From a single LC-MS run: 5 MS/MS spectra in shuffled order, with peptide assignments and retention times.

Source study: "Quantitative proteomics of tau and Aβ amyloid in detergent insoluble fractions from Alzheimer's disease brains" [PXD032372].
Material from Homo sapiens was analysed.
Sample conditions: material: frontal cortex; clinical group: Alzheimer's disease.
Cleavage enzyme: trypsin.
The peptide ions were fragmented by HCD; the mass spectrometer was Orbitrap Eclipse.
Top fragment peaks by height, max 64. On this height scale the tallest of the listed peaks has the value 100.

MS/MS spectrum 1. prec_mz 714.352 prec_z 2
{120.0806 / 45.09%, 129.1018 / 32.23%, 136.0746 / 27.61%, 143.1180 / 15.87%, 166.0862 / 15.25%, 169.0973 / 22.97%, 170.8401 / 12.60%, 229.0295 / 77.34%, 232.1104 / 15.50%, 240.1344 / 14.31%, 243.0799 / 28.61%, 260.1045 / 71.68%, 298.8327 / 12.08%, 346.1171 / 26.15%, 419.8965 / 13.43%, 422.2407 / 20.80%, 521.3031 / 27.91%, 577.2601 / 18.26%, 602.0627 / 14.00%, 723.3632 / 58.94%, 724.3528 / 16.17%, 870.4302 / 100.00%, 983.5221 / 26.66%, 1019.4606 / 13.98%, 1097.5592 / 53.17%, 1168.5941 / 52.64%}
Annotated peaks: [(870.4302, "y7"), (260.1045, "b2"), (723.3632, "y6"), (1097.5592, "y9"), (1168.5941, "y10"), (120.0806, "Imm-F"), (129.1018, "y1-H2O"), (521.3031, "y4"), (983.5221, "y8"), (346.1171, "C(+57.02)AN internal"), (422.2407, "y3"), (232.1104, "a2")]
Best match: VC(+57.02)ANLFSDVQFK (confident, 99%)
Eluted at 82.5 min

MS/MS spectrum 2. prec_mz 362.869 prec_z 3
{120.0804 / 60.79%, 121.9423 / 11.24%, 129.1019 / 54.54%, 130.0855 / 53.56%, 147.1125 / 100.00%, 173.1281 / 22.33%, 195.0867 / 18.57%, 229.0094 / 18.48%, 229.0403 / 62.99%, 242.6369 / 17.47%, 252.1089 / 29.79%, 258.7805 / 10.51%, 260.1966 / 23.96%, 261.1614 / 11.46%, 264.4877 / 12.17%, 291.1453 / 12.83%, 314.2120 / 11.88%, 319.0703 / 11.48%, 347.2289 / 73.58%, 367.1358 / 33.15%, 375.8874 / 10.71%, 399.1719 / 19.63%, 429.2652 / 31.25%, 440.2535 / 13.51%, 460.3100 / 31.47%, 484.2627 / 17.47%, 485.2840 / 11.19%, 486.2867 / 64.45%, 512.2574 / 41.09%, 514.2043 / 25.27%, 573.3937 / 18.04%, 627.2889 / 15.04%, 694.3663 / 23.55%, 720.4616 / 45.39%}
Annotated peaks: [(147.1125, "y1"), (347.2289, "y3"), (486.2867, "y9++"), (120.0804, "Imm-F"), (129.1019, "y1-H2O"), (130.0855, "y1-NH3"), (720.4616, "y6"), (367.1358, "b4"), (460.3100, "y4"), (429.2652, "y7++"), (252.1089, "GGH internal"), (514.2043, "b5"), (260.1966, "y2"), (195.0867, "GH internal"), (573.3937, "y5"), (627.2889, "b6"), (261.1614, "FL internal")]
Best match: N(+0.98)GGHFLISIK (confident, 99%)
Eluted at 66.8 min

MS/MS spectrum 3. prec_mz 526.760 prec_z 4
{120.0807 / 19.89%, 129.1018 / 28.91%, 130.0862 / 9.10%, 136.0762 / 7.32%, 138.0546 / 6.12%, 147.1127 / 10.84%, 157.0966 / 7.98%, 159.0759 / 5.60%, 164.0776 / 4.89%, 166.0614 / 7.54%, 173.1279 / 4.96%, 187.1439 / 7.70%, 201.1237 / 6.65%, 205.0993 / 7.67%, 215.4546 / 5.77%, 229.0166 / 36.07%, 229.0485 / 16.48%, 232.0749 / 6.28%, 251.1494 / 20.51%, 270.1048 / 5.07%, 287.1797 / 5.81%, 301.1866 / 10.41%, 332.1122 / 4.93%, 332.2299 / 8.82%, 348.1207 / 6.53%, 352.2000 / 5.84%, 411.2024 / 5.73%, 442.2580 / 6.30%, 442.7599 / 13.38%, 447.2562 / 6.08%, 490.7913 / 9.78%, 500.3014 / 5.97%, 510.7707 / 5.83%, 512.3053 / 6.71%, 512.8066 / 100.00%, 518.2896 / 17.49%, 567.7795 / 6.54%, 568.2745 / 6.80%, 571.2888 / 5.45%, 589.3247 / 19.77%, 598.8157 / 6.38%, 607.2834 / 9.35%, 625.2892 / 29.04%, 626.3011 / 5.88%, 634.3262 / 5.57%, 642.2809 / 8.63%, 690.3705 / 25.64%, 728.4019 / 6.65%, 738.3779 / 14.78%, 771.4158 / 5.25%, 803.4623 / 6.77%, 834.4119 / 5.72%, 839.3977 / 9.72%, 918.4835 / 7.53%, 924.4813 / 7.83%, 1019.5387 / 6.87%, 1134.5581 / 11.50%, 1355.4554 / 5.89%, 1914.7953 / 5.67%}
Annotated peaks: [(625.2892, "b6"), (129.1018, "y1-H2O"), (690.3705, "y7"), (251.1494, "b2"), (589.3247, "y6"), (518.2896, "y5"), (738.3779, "b7"), (1134.5581, "y11"), (147.1127, "y1"), (607.2834, "b6-H2O"), (130.0862, "y1-NH3"), (332.2299, "y3"), (642.2809, "b12-H2O++"), (918.4835, "y9"), (1019.5387, "y10"), (803.4623, "y8"), (567.7795, "y11++"), (348.1207, "TMD internal"), (447.2562, "y4"), (352.2000, "b3")]
Best match: LHTTGDLTMDTDLTAAN(+0.98)GKK (confident, 98%)
Eluted at 50.7 min

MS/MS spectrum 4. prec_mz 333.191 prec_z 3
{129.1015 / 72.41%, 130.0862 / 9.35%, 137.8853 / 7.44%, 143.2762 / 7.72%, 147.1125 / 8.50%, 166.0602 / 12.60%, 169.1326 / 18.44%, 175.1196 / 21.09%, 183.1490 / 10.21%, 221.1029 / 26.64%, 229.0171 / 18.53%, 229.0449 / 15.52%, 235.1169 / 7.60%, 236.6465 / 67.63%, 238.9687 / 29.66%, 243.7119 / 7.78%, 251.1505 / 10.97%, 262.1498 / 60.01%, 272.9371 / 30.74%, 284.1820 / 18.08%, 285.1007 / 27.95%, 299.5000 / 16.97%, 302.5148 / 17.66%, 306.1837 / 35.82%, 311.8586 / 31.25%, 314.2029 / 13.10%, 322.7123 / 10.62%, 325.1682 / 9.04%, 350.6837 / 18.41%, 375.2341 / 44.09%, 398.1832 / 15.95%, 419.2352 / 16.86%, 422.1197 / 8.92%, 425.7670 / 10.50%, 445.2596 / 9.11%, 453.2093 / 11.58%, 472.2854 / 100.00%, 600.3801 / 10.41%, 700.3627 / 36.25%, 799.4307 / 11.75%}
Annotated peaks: [(472.2854, "y4"), (236.6465, "y4++"), (262.1498, "y2"), (375.2341, "y3"), (311.8586, "parent-CH4SO+++"), (285.1007, "b2"), (221.1029, "b2-CH4SO"), (175.1196, "y1"), (398.1832, "b3"), (425.7670, "y7++"), (600.3801, "y5")]
Best match: M(+15.99)HLKPISR (confident, 99%)
Eluted at 19.1 min

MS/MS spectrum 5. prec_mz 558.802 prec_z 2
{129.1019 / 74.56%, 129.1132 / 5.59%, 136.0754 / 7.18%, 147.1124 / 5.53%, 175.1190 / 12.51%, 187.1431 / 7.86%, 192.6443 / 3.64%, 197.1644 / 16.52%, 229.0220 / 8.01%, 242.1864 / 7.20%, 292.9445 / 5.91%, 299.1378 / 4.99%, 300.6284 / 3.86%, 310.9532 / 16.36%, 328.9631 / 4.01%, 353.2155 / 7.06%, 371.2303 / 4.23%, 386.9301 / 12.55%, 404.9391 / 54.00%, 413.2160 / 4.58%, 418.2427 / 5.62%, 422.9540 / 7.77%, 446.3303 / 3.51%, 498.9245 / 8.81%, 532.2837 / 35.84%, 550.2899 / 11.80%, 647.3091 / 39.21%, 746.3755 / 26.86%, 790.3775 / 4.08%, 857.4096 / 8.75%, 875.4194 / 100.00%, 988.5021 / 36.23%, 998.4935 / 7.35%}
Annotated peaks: [(875.4194, "y8"), (647.3091, "y6"), (988.5021, "y9"), (532.2837, "y5"), (746.3755, "y7"), (175.1190, "y1"), (550.2899, "parent-NH3++"), (857.4096, "y8-H2O"), (242.1864, "b2"), (353.2155, "b3-H2O"), (418.2427, "y4"), (129.1132, "Imm-R"), (371.2303, "b3")]
Best match: KIEVN(+0.98)NATAR (probable, 95%)
Eluted at 22.4 min